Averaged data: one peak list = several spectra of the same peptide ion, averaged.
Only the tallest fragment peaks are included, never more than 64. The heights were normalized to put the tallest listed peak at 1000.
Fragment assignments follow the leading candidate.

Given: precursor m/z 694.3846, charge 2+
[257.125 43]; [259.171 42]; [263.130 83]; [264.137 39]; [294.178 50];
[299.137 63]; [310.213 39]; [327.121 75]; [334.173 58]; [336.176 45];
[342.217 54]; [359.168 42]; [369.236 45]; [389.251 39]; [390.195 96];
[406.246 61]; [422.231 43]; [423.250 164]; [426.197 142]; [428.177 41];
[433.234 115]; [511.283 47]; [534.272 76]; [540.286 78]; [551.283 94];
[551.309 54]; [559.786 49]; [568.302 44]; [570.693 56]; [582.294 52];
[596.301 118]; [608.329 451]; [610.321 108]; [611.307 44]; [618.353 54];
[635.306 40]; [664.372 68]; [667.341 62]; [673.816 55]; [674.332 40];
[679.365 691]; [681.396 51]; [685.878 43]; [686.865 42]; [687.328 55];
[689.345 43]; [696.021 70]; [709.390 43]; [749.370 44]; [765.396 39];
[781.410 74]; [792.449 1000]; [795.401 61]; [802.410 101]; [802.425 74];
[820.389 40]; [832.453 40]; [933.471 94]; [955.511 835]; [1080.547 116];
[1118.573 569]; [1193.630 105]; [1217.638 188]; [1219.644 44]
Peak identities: y3 (423.250) | y4 (551.309) | y5 (608.329) | y6 (679.365) | y7 (792.449) | y8 (955.511) | y9 (1118.573) | y9²⁺ (559.786) | y10 (1217.638) | b4 (433.234) | b5 (596.301) | b6 (709.390) | y9-NH3²⁺ (551.283) | a5 (568.302) | int(AGQ) (257.125) | int(VY) (263.130) | int(VYY) (426.197)
Rank 1: AVVYYLAGQYLK
Posterior probability: 0.99
Could also be: n/a
PTMs: none
Bond coverage: 8 of 11
From protein: Polyamine oxidase 1 (MPAO1, O64411)
Protein's organism: Zea mays
Order not fixed by the main ion series: A1-V2, Y10-K12

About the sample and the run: The sample was taken from Zea mays. For these spectra the fragmentation method was CID.